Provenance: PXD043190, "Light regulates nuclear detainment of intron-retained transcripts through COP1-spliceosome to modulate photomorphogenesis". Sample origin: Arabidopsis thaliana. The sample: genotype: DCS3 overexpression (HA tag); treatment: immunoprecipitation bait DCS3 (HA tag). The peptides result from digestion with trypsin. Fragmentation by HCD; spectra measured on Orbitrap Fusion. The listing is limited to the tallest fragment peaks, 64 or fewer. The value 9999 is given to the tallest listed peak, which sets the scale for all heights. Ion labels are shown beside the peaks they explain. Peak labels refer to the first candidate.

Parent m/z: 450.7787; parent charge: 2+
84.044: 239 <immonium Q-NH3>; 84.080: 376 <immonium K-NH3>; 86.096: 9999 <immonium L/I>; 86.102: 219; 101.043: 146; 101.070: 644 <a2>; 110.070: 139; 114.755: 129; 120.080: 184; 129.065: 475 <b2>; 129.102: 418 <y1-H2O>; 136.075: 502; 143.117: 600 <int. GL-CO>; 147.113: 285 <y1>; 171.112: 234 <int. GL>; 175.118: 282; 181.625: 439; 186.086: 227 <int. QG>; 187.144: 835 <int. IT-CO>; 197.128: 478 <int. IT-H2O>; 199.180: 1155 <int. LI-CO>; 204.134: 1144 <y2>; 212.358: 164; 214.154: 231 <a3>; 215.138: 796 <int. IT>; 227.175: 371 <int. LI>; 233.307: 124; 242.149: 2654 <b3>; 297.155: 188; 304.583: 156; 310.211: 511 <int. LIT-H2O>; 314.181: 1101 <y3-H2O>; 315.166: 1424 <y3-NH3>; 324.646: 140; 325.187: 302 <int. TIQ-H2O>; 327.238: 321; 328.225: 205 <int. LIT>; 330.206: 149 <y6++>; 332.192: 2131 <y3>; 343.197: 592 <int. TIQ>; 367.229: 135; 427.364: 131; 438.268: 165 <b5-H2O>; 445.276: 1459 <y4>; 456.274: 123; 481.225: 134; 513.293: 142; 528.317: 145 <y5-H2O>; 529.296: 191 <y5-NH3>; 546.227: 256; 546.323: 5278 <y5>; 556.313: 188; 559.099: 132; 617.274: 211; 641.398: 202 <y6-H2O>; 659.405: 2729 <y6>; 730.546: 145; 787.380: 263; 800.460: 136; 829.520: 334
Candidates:
#1 AGLITIQGK (confident)
Modified residues: none
Elemental formula: C40H73N11O12
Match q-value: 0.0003
Stretches of unproven order: A1-G2